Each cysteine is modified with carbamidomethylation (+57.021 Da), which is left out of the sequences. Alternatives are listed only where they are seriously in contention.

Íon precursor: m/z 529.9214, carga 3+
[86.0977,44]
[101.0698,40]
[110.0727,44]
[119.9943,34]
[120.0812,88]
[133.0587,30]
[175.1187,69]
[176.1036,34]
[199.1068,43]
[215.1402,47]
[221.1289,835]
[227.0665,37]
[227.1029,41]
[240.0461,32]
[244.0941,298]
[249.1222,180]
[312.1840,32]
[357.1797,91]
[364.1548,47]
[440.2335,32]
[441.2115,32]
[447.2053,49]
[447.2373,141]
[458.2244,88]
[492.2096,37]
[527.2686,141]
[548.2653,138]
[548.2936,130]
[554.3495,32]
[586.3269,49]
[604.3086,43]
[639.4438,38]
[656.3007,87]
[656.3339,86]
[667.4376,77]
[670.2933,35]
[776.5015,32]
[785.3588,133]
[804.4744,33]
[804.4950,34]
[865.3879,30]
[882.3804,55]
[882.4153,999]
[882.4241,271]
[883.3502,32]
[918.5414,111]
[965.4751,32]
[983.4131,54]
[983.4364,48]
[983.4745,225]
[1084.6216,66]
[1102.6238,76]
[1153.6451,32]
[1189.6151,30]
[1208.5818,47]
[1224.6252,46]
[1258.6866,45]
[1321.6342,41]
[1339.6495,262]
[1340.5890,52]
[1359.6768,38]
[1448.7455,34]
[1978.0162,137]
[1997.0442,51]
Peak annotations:
175.1187 → y(1) +R
312.1840 → y(2) +H
440.2335 → y(3) +Q
527.2686 → y(4) +S
656.3007 → y(5) +E
785.3588 → y(6) +E
882.4153 → y(7) +P
983.4364 → y(8) +T
1224.6252 → y(10) +QL
1339.6495 → y(11) +D
670.2933 → y(11)^2+
249.1222 → b(2) +TF
364.1548 → b(3) +D
492.2096 → b(4) +Q
865.3879 → y(7)-17
965.4751 → y(8)-18
604.3086 → y(10)-17^2+
1321.6342 → y(11)-18
221.1289 → a(2)
199.1068 → int(TP)
215.1402 → int(LT)
227.1029 → int(PE)
244.0941 → int(DQ)
357.1797 → int(DQL)
458.2244 → int(DQLT)
86.0977 → L/I immonium
101.0698 → Q immonium
110.0727 → H immonium
120.0812 → F immonium
Best match: TFDQLTPEESQHR [0.99]
Modified residues: none; Theoretical neutral mass: 1586.7325 Da; Precursor error: +6.2 ppm; Explained intensity: 62%; Cleavages seen: 11 of 12; Order not shown by the fragments: T1-F2

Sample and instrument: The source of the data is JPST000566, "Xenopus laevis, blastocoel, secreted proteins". Sampled organism(s): Xenopus laevis. Digest: trypsin.